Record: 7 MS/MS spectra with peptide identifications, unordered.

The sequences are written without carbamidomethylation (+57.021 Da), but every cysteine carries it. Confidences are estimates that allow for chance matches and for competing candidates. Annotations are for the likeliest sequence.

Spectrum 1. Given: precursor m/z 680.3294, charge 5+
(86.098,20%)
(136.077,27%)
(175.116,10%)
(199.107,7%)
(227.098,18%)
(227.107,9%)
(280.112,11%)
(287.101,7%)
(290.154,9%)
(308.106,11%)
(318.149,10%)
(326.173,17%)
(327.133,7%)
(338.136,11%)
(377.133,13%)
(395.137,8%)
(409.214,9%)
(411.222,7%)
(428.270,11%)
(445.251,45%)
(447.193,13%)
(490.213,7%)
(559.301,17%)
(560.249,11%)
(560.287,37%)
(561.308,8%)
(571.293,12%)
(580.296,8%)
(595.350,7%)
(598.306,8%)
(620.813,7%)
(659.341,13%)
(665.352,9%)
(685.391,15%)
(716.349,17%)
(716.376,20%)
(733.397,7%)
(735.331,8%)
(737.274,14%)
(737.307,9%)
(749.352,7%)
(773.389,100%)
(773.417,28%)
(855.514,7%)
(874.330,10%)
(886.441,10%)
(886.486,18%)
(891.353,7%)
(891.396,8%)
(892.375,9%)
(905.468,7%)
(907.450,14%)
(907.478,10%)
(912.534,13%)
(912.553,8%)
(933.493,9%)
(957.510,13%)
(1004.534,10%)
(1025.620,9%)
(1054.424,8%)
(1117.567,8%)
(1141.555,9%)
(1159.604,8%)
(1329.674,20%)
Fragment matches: 175.116 (y1 +R) | 445.251 (y4 +GNV) | 560.287 (y5 +D) | 659.341 (y6 +V) | 716.376 (y7 +G) | 773.389 (y8 +G) | 886.486 (y9 +I) | 957.510 (y10 +A) | 1329.674 (y14) | 665.352 (y14^2) | 308.106 (b2 +CF) | 395.137 (b3 +S) | 737.307 (b6 +IDN) | 891.353 (b8 +PG) | 1054.424 (b9 +Y) | 377.133 (b3-18) | 490.213 (b4-18) | 874.330 (b8-17) | 280.112 (a2) | 326.173 (internal PEV) | 86.098 (Imm-L/I) | 136.077 (Imm-Y)
Top hit: CFSIDNPGYEPEVVAVHPGGDTVAIGGVDGNVR
Probability correct: 90%
Modified residues: only the fixed ones
Elemental formula: C147H225N41O50S

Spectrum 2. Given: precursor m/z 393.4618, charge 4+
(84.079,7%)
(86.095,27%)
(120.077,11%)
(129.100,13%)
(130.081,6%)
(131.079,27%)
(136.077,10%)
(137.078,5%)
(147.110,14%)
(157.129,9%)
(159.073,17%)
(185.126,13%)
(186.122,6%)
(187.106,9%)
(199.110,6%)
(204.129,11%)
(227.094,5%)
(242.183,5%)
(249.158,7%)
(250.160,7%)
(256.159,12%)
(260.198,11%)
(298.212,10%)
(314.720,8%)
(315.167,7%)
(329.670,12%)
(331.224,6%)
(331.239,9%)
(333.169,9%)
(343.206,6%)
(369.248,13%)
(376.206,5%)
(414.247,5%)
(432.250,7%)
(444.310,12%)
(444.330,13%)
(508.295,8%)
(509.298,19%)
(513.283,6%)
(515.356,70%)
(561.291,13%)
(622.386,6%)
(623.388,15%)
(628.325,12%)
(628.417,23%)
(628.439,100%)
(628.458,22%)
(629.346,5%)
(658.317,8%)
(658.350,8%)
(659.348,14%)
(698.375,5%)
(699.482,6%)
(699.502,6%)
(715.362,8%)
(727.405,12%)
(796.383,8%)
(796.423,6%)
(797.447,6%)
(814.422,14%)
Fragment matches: 432.250 (y4) | 561.291 (y5 +E) | 658.350 (y6 +P) | 329.670 (y6^2) | 333.169 (y13^4) | 242.183 (b2 +IK) | 628.325 (b6) | 727.405 (b7 +V) | 814.422 (b8 +S) | 186.122 (y2-18) | 187.106 (y2-17) | 315.167 (y3-18) | 199.110 (b4-17^2) | 796.423 (b8-18) | 86.095 (Imm-L/I)
Top hit: IKGDVDVSVPEVEGK
Probability correct: 99%
Modified residues: none
Elemental formula: C68H115N17O25

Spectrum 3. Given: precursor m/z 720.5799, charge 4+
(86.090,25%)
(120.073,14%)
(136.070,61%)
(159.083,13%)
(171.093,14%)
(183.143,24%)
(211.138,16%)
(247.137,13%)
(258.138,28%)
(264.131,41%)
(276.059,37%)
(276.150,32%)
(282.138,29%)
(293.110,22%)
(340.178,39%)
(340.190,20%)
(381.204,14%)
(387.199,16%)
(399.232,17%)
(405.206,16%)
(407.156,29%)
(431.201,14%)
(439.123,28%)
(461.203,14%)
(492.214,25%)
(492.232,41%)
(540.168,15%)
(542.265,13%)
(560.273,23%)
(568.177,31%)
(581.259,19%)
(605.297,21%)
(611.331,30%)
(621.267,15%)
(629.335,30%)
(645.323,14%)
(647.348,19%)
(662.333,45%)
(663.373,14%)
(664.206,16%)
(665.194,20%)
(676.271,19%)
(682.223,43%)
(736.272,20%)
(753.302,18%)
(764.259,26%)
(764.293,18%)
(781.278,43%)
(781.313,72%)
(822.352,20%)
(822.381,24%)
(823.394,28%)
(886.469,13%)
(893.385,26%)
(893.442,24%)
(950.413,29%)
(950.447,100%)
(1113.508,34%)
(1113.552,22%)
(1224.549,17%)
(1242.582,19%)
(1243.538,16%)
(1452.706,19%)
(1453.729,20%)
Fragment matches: 276.150 (y2 +EK) | 405.206 (y3 +E) | 492.232 (y4 +S) | 662.333 (y6 +GL) | 822.352 (y7 +C) | 950.413 (y9 +GA) | 1113.508 (y10 +Y) | 439.123 (b3 +CDY) | 568.177 (b4 +E) | 682.223 (b5 +N) | 781.278 (b6 +V) | 664.206 (b5-18) | 665.194 (b5-17) | 764.259 (b6-17) | 407.156 (internal YEN) | 560.273 (internal PLEYG)
Top hit: CDYENVPTTVFTPLEYGACGLSEEK
Probability correct: 90%
Modified residues: only the fixed ones
Elemental formula: C125H187N29O45S2

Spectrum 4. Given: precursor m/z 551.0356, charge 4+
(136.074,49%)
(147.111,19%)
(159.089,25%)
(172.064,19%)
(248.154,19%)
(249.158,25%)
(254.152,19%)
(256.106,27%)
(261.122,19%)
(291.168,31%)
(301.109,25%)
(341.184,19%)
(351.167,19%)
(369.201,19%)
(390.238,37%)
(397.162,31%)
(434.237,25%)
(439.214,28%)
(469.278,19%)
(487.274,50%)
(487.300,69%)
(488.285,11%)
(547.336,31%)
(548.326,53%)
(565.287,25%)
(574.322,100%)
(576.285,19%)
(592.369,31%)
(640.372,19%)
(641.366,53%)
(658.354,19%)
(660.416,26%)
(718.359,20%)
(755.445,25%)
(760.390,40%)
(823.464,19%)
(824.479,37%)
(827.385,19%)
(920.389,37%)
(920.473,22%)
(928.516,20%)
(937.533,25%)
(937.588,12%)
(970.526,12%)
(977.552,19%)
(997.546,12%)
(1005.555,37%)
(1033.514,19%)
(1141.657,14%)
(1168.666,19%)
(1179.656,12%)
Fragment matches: 147.111 (y1 +K) | 291.168 (y3 +GS) | 390.238 (y4 +V) | 574.322 (y6 +SP) | 760.390 (y7 +W) | 1033.514 (y9 +LC) | 301.109 (b3 +GNE) | 1005.555 (b9) | 469.278 (y5-18) | 576.285 (b10-17^2) | 977.552 (a9) | 254.152 (internal PVG) | 341.184 (internal SPVG) | 136.074 (Imm-Y) | 159.089 (Imm-W)
Top hit: GNELPRPIQYLCWSPVGSK
Probability correct: 90%
Modified residues: only the fixed ones
Elemental formula: C99H153N27O28S

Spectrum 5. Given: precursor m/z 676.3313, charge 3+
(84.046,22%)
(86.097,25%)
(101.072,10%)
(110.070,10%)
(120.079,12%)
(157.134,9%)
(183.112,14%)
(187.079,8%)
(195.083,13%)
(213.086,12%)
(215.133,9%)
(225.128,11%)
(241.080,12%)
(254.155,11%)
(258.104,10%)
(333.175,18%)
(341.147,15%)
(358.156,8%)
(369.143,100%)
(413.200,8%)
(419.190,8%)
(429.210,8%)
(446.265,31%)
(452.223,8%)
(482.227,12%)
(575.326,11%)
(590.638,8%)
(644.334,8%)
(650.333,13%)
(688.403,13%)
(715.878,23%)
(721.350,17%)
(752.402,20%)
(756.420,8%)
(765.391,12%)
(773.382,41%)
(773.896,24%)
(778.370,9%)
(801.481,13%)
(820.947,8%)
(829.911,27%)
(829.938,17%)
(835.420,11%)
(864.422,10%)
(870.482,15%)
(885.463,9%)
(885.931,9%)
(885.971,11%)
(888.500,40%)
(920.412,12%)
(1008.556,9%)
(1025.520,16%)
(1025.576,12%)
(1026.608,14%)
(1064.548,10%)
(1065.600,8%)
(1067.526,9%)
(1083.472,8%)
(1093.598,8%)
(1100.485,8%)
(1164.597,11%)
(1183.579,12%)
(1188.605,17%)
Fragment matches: 333.175 (y3 +GEK) | 446.265 (y4 +L) | 801.481 (y7 +LLE) | 888.500 (y8 +S) | 1025.576 (y9 +H) | 1188.605 (y10 +Y) | 715.878 (y12^2 +NQ) | 773.382 (y13^2 +D) | 829.911 (y14^2 +I) | 241.080 (b2 +[Gln->pyro-Glu]-QE) | 369.143 (b3 +Q) | 482.227 (b4 +I) | 870.482 (y8-18) | 1008.556 (y9-17) | 650.333 (y11-17^2) | 213.086 (a2) | 341.147 (a3) | 86.097 (Imm-L/I) | 101.072 (Imm-Q) | 110.070 (Imm-H)
Top hit: [Gln->pyro-Glu]-QEQIDNQYHSLLELGEK
Probability correct: 99%
Modified residues: cyclisation to pyroglutamate on the N-terminus
Elemental formula: C88H135N23O32

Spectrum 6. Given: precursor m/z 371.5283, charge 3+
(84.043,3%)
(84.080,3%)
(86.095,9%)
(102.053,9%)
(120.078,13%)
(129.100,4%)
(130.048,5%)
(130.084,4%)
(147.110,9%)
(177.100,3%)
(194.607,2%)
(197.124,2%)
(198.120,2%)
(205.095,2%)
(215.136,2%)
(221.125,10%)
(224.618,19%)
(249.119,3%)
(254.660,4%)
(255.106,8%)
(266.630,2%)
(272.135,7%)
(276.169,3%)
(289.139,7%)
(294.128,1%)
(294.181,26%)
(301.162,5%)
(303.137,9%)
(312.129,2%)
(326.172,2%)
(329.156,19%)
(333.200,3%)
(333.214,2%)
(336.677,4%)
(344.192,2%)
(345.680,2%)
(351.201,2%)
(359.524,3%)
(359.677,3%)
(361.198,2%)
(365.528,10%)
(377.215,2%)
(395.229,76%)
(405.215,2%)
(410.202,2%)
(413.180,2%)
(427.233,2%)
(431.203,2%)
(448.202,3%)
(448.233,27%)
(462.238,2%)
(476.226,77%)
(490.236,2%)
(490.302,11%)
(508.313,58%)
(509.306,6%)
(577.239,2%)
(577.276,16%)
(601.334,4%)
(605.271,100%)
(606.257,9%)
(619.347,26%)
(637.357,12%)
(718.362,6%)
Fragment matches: 294.181 (y2 +FK) | 395.229 (y3 +T) | 198.120 (y3^2) | 508.313 (y4 +L) | 254.660 (y4^2) | 637.357 (y5 +E) | 272.135 (b2 +DR) | 329.156 (b3 +G) | 476.226 (b4 +F) | 605.271 (b5 +E) | 303.137 (b5^2) | 718.362 (b6 +L) | 359.677 (b6^2) | 410.202 (b7^2 +T) | 130.084 (y1-17) | 276.169 (y2-18) | 377.215 (y3-18) | 490.302 (y4-18) | 619.347 (y5-18) | 255.106 (b2-17) | 312.129 (b3-17) | 294.128 (b5-18^2) | 301.162 (a3) | 448.233 (a4) | 577.276 (a5) | 365.528 (parent-18^3) | 361.198 (internal RGF) | 84.043 (Imm-E-18) | 84.080 (Imm-K-17) | 86.095 (Imm-L/I) | 120.078 (Imm-F)
Top hit: DRGFELTFK
Probability correct: 99%
Modified residues: none
Elemental formula: C51H77N13O15

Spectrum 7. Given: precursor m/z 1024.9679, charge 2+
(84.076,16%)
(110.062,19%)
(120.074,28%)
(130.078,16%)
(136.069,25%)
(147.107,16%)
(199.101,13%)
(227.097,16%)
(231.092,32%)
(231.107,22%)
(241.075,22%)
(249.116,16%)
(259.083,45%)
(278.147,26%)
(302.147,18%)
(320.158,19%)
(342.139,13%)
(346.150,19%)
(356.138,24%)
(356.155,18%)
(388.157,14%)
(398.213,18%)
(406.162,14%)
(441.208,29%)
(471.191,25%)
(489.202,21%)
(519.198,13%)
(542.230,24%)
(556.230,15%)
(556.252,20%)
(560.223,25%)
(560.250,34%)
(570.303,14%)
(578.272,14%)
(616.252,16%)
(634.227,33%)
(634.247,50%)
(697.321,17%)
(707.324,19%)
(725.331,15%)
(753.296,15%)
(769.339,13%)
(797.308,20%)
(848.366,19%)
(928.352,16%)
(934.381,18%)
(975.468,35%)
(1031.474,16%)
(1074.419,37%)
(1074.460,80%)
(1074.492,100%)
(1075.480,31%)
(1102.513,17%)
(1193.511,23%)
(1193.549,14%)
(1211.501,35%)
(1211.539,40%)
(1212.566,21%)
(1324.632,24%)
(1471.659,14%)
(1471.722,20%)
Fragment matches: 441.208 (y3 +YMK) | 556.252 (y4 +D) | 848.366 (y6 +EY) | 1074.460 (y8 +PE) | 1211.501 (y9 +H) | 1471.659 (y11 +FL) | 406.162 (b3 +EEF) | 725.331 (b6 +TAF) | 975.468 (b8 +LH) | 1193.511 (y9-18) | 388.157 (b3-18) | 489.202 (b4-18) | 560.250 (b5-18) | 697.321 (a6) | 797.308 (internal PEEYDY)
Top hit: EEFTAFLHPEEYDYMK
Probability correct: 90%
Modified residues: none
Elemental formula: C95H129N19O30S

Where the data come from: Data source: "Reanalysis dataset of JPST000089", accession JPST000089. Species sampled: Homo sapiens. Peptides were produced with trypsin as the protease. For these measurements the instrument was TripleTOF 5600.